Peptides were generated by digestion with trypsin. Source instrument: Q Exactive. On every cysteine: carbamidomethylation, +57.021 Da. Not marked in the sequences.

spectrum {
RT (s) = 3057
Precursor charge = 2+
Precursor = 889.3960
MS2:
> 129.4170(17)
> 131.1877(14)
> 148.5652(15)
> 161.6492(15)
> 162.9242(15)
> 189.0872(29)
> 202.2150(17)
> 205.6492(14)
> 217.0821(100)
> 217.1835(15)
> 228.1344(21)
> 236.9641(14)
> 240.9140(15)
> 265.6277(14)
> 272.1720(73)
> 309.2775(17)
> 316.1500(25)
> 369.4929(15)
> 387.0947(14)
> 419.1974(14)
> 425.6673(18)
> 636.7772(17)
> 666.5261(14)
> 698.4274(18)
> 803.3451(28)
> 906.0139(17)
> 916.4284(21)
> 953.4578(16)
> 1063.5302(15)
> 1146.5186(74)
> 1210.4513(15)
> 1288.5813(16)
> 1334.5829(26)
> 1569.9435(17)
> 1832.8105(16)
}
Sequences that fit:
* SEVQGMTELNQCEPR, 0.99
Modifications: only the fixed ones; Elemental formula: C70H116N22O28S2; Monoisotopic mass: 1776.7771 Da; Intensity explained: 50%; Backbone bonds with an ion: 7 of 14; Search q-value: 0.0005; Cleavage: one end was not made by the enzyme; Stretches of unproven order: S1-E2, G5-M6, T7-E8, N10-E13, P14-R15
Peak annotations: 272.1720 [y2 +PR], 803.3451 [y6], 916.4284 [y7 +L], 1146.5186 [y9 +TE], 1334.5829 [y11 +GM], 217.0821 [b2 +SE], 316.1500 [b3 +V], 189.0872 [a2], 228.1344 [int. VQ]